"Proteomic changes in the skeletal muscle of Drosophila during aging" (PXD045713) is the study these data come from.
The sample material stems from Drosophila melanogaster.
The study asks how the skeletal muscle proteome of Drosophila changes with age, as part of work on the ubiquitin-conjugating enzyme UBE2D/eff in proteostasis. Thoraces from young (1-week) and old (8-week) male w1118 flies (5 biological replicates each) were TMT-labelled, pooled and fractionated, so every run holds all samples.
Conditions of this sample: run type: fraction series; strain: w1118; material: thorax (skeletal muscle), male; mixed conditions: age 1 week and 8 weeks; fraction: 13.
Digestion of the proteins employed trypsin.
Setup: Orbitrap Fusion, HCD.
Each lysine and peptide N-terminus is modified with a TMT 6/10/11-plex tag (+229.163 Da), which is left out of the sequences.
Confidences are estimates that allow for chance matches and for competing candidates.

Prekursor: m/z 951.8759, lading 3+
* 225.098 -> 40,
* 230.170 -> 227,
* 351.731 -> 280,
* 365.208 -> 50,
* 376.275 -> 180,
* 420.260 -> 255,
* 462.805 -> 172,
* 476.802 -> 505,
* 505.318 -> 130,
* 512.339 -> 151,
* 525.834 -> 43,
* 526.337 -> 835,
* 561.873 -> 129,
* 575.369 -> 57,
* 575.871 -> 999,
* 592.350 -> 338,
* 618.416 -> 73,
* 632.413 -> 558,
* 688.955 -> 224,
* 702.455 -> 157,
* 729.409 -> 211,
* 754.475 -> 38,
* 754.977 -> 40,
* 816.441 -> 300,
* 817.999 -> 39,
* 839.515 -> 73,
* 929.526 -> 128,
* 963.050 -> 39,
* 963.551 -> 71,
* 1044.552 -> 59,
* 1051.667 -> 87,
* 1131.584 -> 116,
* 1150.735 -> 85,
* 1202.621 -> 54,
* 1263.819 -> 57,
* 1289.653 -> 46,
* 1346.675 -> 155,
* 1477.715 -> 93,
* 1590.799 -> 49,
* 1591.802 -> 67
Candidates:
- KDHLVVILMGSASDISHSEK [near certain]
Monoisotopic mass: 2852.6038 Da
Mass error: +0.7 ppm
Matched intensity: 91%
Bond coverage: 18 of 19
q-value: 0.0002
Protein match: Bifunctional phosphoribosylaminoimidazole carboxylase/phosphoribosylaminoimidazole succinocarboxamide synthetase (Paics, Q9I7S8)
Taxon: Drosophila melanogaster
Assigned peaks:
ion	m/z
int. SH	225.098
tag ion	230.170
b2^2+	351.731
y4^2+	365.208
y1	376.275
b3^2+	420.260
b4^2+	476.802
y2	505.318
b5^2+	526.337
b6^2+	575.871
y3	592.350
b7^2+	632.413
b8^2+	688.955
b2	702.455
y4	729.409
b9^2+	754.475
b9^2+ isotope	754.977
y5	816.441
b3	839.515
y6	929.526
b14^2+	963.050
b14^2+ isotope	963.551
y7	1044.552
b5	1051.667
y8	1131.584
b6	1150.735
y9	1202.621
b7	1263.819
y10	1289.653
y11	1346.675
y12	1477.715
y13	1590.799
y13 isotope	1591.802